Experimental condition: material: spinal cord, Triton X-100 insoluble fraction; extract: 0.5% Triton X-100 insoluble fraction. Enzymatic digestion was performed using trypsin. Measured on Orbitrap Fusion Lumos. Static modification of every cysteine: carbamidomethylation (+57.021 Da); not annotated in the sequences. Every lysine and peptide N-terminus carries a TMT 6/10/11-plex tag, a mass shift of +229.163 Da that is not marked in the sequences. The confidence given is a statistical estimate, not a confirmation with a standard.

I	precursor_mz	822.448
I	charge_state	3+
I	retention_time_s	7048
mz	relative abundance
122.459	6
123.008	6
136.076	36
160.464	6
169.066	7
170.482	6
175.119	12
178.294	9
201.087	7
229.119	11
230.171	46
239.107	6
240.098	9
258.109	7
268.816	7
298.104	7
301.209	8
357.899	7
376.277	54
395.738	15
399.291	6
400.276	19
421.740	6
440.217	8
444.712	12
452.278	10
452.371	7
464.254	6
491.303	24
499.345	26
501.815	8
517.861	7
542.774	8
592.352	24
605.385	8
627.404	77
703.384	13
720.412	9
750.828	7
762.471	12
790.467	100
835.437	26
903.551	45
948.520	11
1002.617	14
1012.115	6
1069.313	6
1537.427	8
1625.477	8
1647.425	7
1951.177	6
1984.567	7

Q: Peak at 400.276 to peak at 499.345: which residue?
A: Observed 99.069, residue mass 99.068, matched to valine (V).

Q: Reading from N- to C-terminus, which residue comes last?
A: That is lysine (K).

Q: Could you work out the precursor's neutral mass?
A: In daltons, 2464.322, from (m/z − 1.00728) × 3.

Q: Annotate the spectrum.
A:
m/z 136.076: Y immonium
m/z 201.087: int AE
m/z 229.119: int VE
m/z 230.171: cleaved tag
m/z 240.098: int EGA-H2O
m/z 258.109: int EGA
m/z 301.209: b1
m/z 376.277: y1
m/z 400.276: b2
m/z 491.303: y2
m/z 499.345: b3
m/z 592.352: y3
m/z 627.404: b4
m/z 703.384: y4-NH3
m/z 720.412: y4
m/z 762.471: a5
m/z 790.467: b5
m/z 835.437: y5
m/z 903.551: b6
m/z 948.520: y6
m/z 1002.617: b7

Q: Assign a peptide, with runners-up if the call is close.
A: AVVQYLVEEGAEIDQTDK
Assignment confidence: near certain, 99%

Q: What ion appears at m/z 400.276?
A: The signal at m/z 400.276 corresponds to b2, namely the first 2 residues (AV), charge 1+.